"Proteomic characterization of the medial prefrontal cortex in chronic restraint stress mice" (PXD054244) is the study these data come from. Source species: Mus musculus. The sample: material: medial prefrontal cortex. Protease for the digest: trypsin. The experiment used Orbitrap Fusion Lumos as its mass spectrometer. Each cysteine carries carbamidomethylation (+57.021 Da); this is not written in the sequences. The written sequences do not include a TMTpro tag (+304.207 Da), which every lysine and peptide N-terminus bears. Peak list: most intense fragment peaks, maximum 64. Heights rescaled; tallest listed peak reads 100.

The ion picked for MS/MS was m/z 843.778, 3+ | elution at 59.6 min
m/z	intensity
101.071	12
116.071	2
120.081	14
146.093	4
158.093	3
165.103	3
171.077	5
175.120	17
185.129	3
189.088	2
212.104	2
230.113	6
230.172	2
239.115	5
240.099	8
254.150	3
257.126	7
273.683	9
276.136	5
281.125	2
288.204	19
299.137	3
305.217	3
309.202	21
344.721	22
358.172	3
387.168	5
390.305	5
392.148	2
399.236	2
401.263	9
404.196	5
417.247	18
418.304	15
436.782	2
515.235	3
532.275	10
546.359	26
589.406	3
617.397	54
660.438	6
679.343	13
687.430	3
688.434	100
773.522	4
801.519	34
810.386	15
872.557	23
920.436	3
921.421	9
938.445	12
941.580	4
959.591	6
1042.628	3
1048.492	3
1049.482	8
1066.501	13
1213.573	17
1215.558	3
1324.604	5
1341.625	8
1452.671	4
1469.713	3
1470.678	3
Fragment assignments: y1 +R at 175.120 | y2 +L at 288.204 | y3 +E at 417.247 | y4 +D at 532.275 | y5 +F at 679.343 | y6 +M at 810.386 | y7 +Q at 938.445 | y8 +Q at 1066.501 | y9 +F at 1213.573 | y10 +Q at 1341.625 | b1 +L at 418.304 | b2 +Q at 546.359 | b3 +A at 617.397 | b4 +A at 688.434 | b5 +L at 801.519 | b6 +A at 872.557 | b7 +S at 959.591 | y1-17 at 158.093 | y3-18 at 399.236 | y7-18 at 920.436 | y7-17 at 921.421 | y8-18 at 1048.492 | y8-17 at 1049.482 | y10-17 at 1324.604 | y11-17 at 1452.671 | b7-18 at 941.580 | b8-18 at 1042.628 | a1 at 390.305 | a3 at 589.406 | a4 at 660.438 | a5 at 773.522 | int(ST-18) at 171.077 | int(AL) at 185.129 | int(ST) at 189.088 | int(TQ-18) at 212.104 | int(TQ) at 230.113 | int(QQ) at 257.126 | int(QF) at 276.136 | int(TQQ) at 358.172 | int(FDE) at 392.148 | int(QQF) at 404.196 | imm Q at 101.071 | imm F at 120.081 | intact tag at 305.217
Shortlist:
#1 LQAALASTQQFQQMFDELR, 0.99
Backbone bonds with an ion: 17 of 18 | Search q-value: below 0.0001 | From protein: Microtubule-actin cross-linking factor 1, isoforms 1/2/3/4 (Macf1, Q9QXZ0) | Precursor neutral mass: 2528.312 Da